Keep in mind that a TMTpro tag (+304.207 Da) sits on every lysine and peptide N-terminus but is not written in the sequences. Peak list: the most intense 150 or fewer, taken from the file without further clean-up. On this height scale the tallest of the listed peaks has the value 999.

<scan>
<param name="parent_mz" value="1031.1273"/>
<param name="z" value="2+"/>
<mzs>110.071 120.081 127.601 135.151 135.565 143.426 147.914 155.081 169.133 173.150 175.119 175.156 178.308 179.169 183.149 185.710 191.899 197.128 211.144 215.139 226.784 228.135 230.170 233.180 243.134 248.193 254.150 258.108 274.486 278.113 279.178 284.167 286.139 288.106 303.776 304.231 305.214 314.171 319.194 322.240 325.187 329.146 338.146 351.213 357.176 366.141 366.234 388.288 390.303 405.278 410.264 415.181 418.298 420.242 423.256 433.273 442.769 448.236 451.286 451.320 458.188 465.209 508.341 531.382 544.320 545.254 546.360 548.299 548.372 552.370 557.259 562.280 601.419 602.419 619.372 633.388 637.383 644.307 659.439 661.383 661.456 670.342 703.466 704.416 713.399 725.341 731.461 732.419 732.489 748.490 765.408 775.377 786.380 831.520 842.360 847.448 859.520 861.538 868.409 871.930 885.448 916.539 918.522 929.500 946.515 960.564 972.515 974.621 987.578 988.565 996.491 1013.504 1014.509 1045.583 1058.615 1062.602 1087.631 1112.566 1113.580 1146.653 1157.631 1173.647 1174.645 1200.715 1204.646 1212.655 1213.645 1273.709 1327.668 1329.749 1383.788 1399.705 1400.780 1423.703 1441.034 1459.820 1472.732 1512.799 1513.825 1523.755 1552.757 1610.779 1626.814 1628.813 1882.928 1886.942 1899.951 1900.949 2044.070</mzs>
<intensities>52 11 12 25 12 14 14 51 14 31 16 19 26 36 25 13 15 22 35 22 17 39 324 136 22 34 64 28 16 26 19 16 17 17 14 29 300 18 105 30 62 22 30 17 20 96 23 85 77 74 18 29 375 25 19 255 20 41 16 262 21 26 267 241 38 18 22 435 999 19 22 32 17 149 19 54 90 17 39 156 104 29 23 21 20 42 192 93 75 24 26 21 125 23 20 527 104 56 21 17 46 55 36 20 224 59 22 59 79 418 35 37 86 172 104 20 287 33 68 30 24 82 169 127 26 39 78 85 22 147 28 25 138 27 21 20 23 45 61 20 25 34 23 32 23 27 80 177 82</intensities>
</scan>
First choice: LIAEQEVLEALPK [secure]
Chemical formula: C82[13C]14H163N17[15N]4O27
Monoisotopic mass: 2060.2378 Da
Explained intensity: 38%
Cleavages seen: 12 of 12
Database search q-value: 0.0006
Source protein: Neutral cholesterol ester hydrolase 1 (Nceh1, Q8BLF1)
Protein's organism: Mus musculus
Order taken from the database: none
Annotated peaks: 135.15 tag reporter, 305.21 cleaved tag, 314.17 int IAE, 329.15 int AEQ, 357.18 int QEV, 390.30 a(1), 418.30 b(1), 451.32 y(1), 458.19 int AEQE, 531.38 b(2), 548.37 y(2), 602.42 b(3), 661.46 y(3), 703.47 a(4), 731.46 b(4), 732.49 y(4), 831.52 a(5), 859.52 b(5), 861.54 y(5), 960.56 a(6), 974.62 y(6), 988.57 b(6), 1087.63 b(7), 1200.72 b(8), 1329.75 b(9), 1459.82 y(10)

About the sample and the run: Source species: Mus musculus. Recorded for this sample: strain: C57BL/6J; genotype: wild type; mixed in run: ages 6, 15, 24 and 30 months. Digest: trypsin. Analysis was carried out on Orbitrap Fusion Lumos.